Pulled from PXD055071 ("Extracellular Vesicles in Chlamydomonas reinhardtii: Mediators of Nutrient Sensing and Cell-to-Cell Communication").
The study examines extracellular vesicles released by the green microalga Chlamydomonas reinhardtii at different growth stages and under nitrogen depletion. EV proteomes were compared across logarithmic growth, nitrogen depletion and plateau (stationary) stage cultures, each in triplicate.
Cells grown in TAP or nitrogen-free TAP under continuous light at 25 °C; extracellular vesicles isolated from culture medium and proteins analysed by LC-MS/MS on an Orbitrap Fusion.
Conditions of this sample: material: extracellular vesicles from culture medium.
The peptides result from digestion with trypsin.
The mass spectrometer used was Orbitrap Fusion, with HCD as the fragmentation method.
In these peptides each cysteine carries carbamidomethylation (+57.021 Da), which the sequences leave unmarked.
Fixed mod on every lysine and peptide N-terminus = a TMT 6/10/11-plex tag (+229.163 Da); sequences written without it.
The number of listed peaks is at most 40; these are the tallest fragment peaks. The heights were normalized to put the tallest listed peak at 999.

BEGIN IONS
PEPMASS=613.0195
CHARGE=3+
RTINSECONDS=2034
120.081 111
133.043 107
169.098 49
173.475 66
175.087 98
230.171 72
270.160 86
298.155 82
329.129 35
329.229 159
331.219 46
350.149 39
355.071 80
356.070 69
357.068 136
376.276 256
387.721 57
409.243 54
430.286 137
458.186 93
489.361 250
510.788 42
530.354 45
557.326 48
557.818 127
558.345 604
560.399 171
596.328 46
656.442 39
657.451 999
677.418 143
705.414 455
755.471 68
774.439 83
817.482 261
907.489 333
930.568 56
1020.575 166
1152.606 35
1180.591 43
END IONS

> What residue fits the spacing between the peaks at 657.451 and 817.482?
Subtraction gives 160.031, which matches the residue mass of cysteine (C) with carbamidomethylation (160.031).

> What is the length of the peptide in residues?
Peptide length = 11 residues.

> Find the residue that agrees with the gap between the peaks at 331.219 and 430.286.
Between the peaks lies a gap of 99.067, matching valine (V), for which the residue mass is 99.068.

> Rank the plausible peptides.
1. TVQFW[Oxidation]LCPALK (probable)

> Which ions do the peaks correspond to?
y_1 +K (376.28), y_2 +L (489.36), y_3 +A (560.40), y_4 +P (657.45), y_4 2+ (329.23), y_5 +C (817.48), y_5 2+ (409.24), y_6 +L (930.57), b_1 +T (331.22), b_2 +V (430.29), b_3 +Q (558.35), b_4 +F (705.41), b_5 +W[Oxidation] (907.49), b_6 +L (1020.58), a_3 (530.35), a_4 (677.42), int(PA) (169.10), int(CPA) (329.13), int(FW[Oxidation]) (350.15), immonium F (120.08), immonium C(cam) (133.04), cleaved tag (230.17)